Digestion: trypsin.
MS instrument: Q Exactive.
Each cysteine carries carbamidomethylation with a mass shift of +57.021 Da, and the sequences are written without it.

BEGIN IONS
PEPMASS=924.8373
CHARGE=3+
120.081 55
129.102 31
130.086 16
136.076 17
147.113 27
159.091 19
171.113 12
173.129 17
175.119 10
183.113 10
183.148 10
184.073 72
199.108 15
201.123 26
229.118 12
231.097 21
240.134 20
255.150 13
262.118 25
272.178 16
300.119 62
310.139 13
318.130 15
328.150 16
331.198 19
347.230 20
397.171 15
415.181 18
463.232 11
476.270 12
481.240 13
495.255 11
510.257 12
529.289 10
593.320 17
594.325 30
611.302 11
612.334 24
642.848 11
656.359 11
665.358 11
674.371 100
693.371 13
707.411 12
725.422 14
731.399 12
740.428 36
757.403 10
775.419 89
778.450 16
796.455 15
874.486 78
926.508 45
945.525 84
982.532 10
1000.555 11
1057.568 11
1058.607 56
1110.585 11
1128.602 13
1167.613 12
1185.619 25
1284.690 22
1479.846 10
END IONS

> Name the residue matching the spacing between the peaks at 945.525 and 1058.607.
The gap amounts to 113.082; the matching residue is leucine or isoleucine (L/I) at residue mass 113.084.

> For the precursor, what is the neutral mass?
2771.490 Da [(m/z − 1.00728) × 3].

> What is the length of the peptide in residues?
It contains 29 residues.

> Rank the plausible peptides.
LSGPGTVLAGFGAGVTESLLAVTPTESIK, secure

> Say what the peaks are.
- Imm-F, 120.081
- y1-H2O, 129.102
- y1-NH3, 130.086
- y1, 147.113
- int AV, 171.113
- a2, 173.129
- b2-H2O, 183.113
- int TP, 199.108
- b2, 201.123
- int TE, 231.097
- b3-H2O, 240.134
- int GFG, 262.118
- int TES-H2O, 300.119
- int PTE-H2O, 310.139
- int TES, 318.130
- int PTE, 328.150
- y3, 347.230
- int PTES, 415.181
- y4, 476.270
- b6-H2O, 495.255
- b7-H2O, 594.325
- b7, 612.334
- y6-H2O, 656.359
- y6, 674.371
- b8-H2O, 707.411
- b8, 725.422
- y7-H2O, 757.403
- y7, 775.419
- b9-H2O, 778.450
- b9, 796.455
- y8, 874.486
- y9, 945.525
- b11-H2O, 982.532
- b11, 1000.555
- b12, 1057.568
- y10, 1058.607
- b13-H2O, 1110.585
- b13, 1128.602
- b14-H2O, 1167.613
- b14, 1185.619
- b15, 1284.690

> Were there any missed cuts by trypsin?
No missed sites.

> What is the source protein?
Mitochondrial tricarboxylate transporter (NCU05075, Q7RWK9), residues 107 to 135.

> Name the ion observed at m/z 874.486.
m/z 874.486, ion y8, the last 8 residues (VTPTESIK), charge 1+.

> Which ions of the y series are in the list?
y1, y3, y4, y6, y7, y8, y9 and y10.